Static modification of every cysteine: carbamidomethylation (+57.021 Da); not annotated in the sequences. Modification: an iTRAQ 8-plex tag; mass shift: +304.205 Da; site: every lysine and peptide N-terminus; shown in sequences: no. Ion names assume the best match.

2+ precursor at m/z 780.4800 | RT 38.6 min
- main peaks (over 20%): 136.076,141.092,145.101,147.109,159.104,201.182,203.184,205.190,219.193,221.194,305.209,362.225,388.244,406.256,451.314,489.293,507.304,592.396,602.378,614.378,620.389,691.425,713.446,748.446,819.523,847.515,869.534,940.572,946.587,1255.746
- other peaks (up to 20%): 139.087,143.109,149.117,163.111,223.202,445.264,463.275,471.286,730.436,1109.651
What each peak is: 136.076 imm(Y); 305.209 whole tag; 406.256 b1; 451.314 y1; 592.396 a3; 602.378 b3-H2O; 614.378 y2; 620.389 b3; 713.446 y3; 819.523 a5; 847.515 b5; 940.572 y5; 946.587 b6; 1109.651 b7
Best hit: TITLNVYK 0.90 / TTILNVYK 0.10
Two adjacent residues could be the other way round.
Chemical formula: C58[13C]14H122N16[15N]2O19 | Calculated monoisotopic mass: 1558.9544 Da | Precursor mass error: -5.7 ppm | Matched intensity: 36% | Source protein: C-type lectin domain containing 16A (CLEC16A, A0A452EKK4) | Residues whose order the peaks leave open: I2-T3, L4-N5

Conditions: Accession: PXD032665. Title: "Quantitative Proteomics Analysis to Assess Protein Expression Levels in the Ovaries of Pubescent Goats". The sample under study is from Capra hircus. Recorded for this sample: strain: Anhui white goat; material: ovary; itraq mix: prepubertal and pubertal ovaries. Cleaved with trypsin. Instrument for these spectra: Q Exactive HF.